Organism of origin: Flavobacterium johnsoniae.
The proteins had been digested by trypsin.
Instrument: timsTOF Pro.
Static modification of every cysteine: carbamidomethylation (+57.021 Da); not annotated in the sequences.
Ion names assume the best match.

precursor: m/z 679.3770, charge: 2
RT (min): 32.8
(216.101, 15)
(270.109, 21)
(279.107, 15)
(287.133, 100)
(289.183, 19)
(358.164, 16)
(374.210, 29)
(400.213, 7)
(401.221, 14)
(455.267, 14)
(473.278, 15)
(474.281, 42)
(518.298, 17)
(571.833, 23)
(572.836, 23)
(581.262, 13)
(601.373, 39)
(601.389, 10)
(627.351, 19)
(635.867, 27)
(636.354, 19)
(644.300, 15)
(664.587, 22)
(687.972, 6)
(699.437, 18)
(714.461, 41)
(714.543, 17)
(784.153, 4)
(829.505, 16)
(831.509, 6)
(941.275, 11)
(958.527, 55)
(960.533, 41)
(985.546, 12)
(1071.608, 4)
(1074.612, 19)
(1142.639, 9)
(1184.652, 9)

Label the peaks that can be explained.
287.133 is b3 | 958.527 is y8 | 714.461 is y6 | 601.373 is y5 | 374.210 is y3 | 635.867 is y11++ | 571.833 is y10++ | 270.109 is b3-NH3 | 627.351 is y11-NH3++ | 829.505 is y7 | 216.101 is b2 | 473.278 is y4 | 644.300 is b6 | 455.267 is y4-H2O | 1142.639 is y10 | 400.213 is b4 | 1071.608 is y9

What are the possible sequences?
#1 SQALEDLKVQAR, very high, 99%

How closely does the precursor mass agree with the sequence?
Against the calculated m/z of 679.3753, the error is +2.4 ppm.

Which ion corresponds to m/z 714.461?
m/z 714.461 = y6; the last 6 residues (LKVQAR), charge 1+.

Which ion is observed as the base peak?
Ion b3 is the peak at m/z 287.133: the first 3 residues (SQA), charge 1+.